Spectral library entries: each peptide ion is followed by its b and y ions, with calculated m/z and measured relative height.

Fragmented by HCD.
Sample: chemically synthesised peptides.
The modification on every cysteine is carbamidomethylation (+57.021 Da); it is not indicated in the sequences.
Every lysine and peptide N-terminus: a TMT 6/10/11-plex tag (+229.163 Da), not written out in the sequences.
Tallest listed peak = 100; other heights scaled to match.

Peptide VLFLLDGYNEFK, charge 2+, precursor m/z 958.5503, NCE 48
329.2386|100 = b1+
376.2757|20 = y1+
442.3227|64 = b2+
523.3442|12 = y2+
589.3911|33 = b3+
652.3867|3 = y3+
702.4752|10 = b4+
766.4297|3 = y4+
815.5592|2 = b5+
930.5862|3 = b6+
986.5145|3 = y6+
987.6076|2 = b7+

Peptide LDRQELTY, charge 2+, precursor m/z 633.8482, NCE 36
182.0812|18 = y1+
283.1288|13 = y2+
343.2543|100 = b1+
371.7241|4 = b4++
436.2454|40 = b5++
458.2812|18 = b2+
492.7874|19 = b6++
543.3113|19 = b7++
614.3823|10 = b3+
742.4409|11 = b4+
809.4152|23 = y6+
871.4835|11 = b5+
984.5676|5 = b6+

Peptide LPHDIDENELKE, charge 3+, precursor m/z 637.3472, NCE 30
148.0604|7 = y1+
289.1866|18 = b3++
343.2543|11 = b1+
346.7001|100 = b4++
403.2421|22 = b5++
440.3070|6 = b2+
460.7556|60 = b6++
505.3183|47 = y2+
525.2769|29 = b7++
577.3660|11 = b3+
582.2983|28 = b8++
618.4024|46 = y3+
646.8196|43 = b9++
692.3929|11 = b4+
703.3617|8 = b10++
747.4450|15 = y4+
805.4769|3 = b5+
861.4879|13 = y5+
990.5305|7 = y6+
1105.5575|10 = y7+

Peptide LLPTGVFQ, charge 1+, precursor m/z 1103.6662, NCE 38
147.0764|3 = y1+
294.1448|9 = y2+
343.2543|100 = b1+
456.3383|60 = b2+
553.3911|2 = b3+
648.3351|4 = y6+
654.4388|6 = b4+
711.4603|17 = b5+
761.4192|1 = y7+
810.5287|6 = b6+
957.5970|2 = b7+

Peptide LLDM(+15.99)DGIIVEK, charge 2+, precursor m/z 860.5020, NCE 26
343.2543|39 = b1+
376.2757|57 = y1+
456.3383|30 = b2+
505.3183|32 = y2+
571.3653|98 = b3+
604.3867|33 = y3+
717.4708|31 = y4+
718.4007|5 = b4+
830.5549|5 = y5+
833.4276|69 = b5+
887.5764|100 = y6+
890.4491|4 = b6+
1002.6033|13 = y7+
1003.5331|20 = b7+
1116.6172|19 = b8+
1149.6387|45 = y8+
1215.6857|13 = b9+
1264.6656|17 = y9+
1344.7283|22 = b10+
1377.7496|15 = y10+

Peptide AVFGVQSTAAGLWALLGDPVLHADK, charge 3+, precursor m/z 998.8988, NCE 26
350.2030|11 = y4++
376.2757|22 = y1+
400.2757|11 = b2+
491.3027|6 = y2+
504.8056|100 = y7++
547.3442|6 = b3+
562.3398|17 = y3+
590.8298|17 = y9++
647.3718|11 = y10++
699.3987|22 = y4+
703.4340|11 = b5+
703.9139|11 = y11++
739.4324|6 = y12++
812.4828|6 = y5+
831.4926|6 = b6+
832.4721|11 = y13++
917.5248|6 = y15++
1008.6039|39 = y7+
1090.6094|6 = b9+
1123.6309|17 = y8+
1146.6311|6 = y20++
1161.6465|11 = b10+
1180.6523|61 = y9+
1217.1782|11 = b22++
1218.6680|11 = b11+
1224.6760|6 = y22++
1252.6968|6 = b23++
1293.7365|22 = y10+
1298.2102|6 = y23++
1310.2102|22 = b24++
1331.7521|17 = b12+
1406.8204|11 = y11+
1477.8575|11 = y12+
1987.0851|6 = b18+

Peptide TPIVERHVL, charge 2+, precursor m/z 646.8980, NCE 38
132.1019|1 = y1+
231.1703|5 = y2+
331.2179|79 = b1+
368.2292|14 = y3+
463.2870|32 = b6++
481.7927|3 = y8++
524.3303|18 = y4+
531.8165|19 = b7++
541.3547|14 = b3+
581.3507|22 = b8++
640.4232|14 = b4+
653.3729|5 = y5+
752.4413|9 = y6+
769.4657|13 = b5+
865.5254|6 = y7+
925.5668|7 = b6+
962.5782|100 = y8+

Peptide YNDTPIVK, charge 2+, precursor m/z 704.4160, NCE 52
376.2757|56 = y1+
393.2336|40 = b1+
475.3441|33 = y2+
507.2765|30 = b2+
588.4282|4 = y3+
622.3034|100 = b3+
685.4810|10 = y4+
723.3511|11 = b4+
820.4039|5 = b5+